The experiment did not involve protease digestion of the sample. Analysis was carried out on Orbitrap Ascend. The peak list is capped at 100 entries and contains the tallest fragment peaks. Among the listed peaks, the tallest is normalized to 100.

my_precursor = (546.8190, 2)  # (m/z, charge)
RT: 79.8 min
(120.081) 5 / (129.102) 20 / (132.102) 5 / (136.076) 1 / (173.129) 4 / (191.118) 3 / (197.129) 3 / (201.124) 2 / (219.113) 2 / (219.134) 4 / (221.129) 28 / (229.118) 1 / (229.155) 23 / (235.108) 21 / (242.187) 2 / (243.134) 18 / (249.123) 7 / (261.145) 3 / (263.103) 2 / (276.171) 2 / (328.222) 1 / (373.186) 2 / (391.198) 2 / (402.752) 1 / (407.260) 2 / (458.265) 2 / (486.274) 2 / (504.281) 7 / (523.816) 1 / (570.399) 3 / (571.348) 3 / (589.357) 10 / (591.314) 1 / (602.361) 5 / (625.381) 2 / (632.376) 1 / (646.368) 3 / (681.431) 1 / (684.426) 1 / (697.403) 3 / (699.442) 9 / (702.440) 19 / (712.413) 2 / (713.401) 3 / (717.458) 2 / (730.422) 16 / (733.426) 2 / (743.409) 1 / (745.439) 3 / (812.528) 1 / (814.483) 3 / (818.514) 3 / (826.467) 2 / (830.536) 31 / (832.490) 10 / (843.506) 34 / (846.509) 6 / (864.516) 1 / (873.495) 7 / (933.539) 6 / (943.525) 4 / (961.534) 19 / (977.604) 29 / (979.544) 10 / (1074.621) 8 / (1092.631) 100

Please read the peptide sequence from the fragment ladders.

The precursor appears at m/z 546.8190 with charge 2+; its neutral mass is 1091.623 Da.

y fragments, read from the C-terminus, starting with one water and one proton (19.018):
y1 132.102: +113.084 = L/I
y2 261.145: +129.043 = E
y? 589.357: +328.212 = a stretch that the mass alone does not identify
y? 702.440: +113.083 = L/I
y? 830.536: +128.096 = K
y? 977.604: +147.068 = F
Going from the last y ion to the whole peptide (MH+): 115.03 = D

Here is the b series, read from the N-terminus and starting from a proton (1.007):
b2 263.103: +262.096 = a gap, perhaps D + F, or M + M
b3 391.198: +128.095 = K
b4 504.281: +113.083 = L/I
b5 632.376: +128.095 = K
b6 733.426: +101.050 = T
b7 832.490: +99.064 = V
b8 961.534: +129.044 = E
Last b ion to MH+ minus water: 113.09 = L/I

DFKIKTVEL, calculated mass 1091.623 Da, is the peptide that was matched. The steps do not tell L from I, so the letters chosen there are not shown by the ladders.

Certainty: 99%
Assigned peaks: 132.102 y1 +L, 261.145 y2 +E, 589.357 y5 +KTV, 702.440 y6 +I, 830.536 y7 +K, 977.604 y8 +F, 263.103 b2 +DF, 391.198 b3 +K, 504.281 b4 +I, 632.376 b5 +K, 733.426 b6 +T, 832.490 b7 +V, 961.534 b8 +E, 243.134 y2-H2O, 571.348 y5-H2O, 684.426 y6-H2O, 812.528 y7-H2O, 407.260 y7-NH3(2+), 373.186 b3-H2O, 486.274 b4-H2O, 814.483 b7-H2O, 943.525 b8-H2O, 235.108 a2, 933.539 a8, 1092.631 prec, 120.081 immonium F
Further peaks fit a co-eluting peptide: TFIQRVQSL (2+), giving 219.134 y2, 249.123 b2, 602.361 y5, 646.368 b5, 730.422 y6, 745.439 b6, 843.506 y7, 873.495 b7